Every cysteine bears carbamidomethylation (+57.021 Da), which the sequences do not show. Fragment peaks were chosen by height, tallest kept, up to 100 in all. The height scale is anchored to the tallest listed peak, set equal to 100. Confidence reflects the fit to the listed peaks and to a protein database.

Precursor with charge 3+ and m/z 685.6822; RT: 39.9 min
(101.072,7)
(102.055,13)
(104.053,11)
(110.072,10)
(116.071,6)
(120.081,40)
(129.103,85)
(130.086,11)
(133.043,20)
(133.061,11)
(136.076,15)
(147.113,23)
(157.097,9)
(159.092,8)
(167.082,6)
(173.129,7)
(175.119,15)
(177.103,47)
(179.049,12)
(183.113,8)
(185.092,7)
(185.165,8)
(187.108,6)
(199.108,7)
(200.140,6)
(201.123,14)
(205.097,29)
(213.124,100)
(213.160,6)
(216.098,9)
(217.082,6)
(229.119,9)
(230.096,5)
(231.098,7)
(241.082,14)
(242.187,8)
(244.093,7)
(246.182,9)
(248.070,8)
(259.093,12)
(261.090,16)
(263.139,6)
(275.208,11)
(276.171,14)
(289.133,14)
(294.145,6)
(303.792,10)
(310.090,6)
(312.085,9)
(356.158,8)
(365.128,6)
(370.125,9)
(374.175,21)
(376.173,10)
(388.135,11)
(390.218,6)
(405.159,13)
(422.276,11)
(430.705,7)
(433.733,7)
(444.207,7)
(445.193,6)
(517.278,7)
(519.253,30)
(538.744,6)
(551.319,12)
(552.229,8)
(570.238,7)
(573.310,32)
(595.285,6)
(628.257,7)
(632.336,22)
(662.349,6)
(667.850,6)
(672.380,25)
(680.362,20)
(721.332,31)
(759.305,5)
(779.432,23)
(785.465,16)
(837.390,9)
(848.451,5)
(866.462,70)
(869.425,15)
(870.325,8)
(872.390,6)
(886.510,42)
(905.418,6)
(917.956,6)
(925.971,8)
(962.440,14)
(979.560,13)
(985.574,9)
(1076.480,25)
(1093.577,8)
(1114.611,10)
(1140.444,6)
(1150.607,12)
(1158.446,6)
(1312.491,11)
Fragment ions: Imm-E = 102.055; Imm-F = 120.081; y1-H2O+ = 129.103; y1-NH3+ = 130.086; Imm-C(cam) = 133.043; y1+ = 147.113; a2+ = 177.103; b2+ = 205.097; y2+ = 275.208; int. PSGN = 356.158; y6++ = 390.218; y3+ = 422.276; y7++ = 433.733; b8-H2O++ = 444.207; int. SVEE = 445.193; b10++ = 538.744; y4+ = 551.319; b11++ = 595.285; y5-H2O+ = 662.349; y12++ = 667.850; y5+ = 680.362; b6+ = 721.332; y6+ = 779.432; y7-H2O+ = 848.451; y7+ = 866.462; y15++ = 869.425; b8+ = 905.418; y16++ = 925.971; b9+ = 962.440; y8+ = 979.560; b10+ = 1076.480; y9+ = 1093.577; y10+ = 1150.607
Sequence: GFLKDCPSGNLSVEEFKK 99%
Modifications: only the fixed ones | Calculated monoisotopic mass: 2054.0143 Da | Intensity explained: 43% | Bond coverage: 13 of 17 | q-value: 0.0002 | Observed mass: 2054.025 Da

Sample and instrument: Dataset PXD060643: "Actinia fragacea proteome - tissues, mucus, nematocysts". The origin of the sample is Actinia fragacea. Experimental condition: extract: SDT buffer protein extract, trypsin digest. The enzyme used for digestion was trypsin. For these measurements the instrument was Q Exactive HF and fragmentation was done by HCD.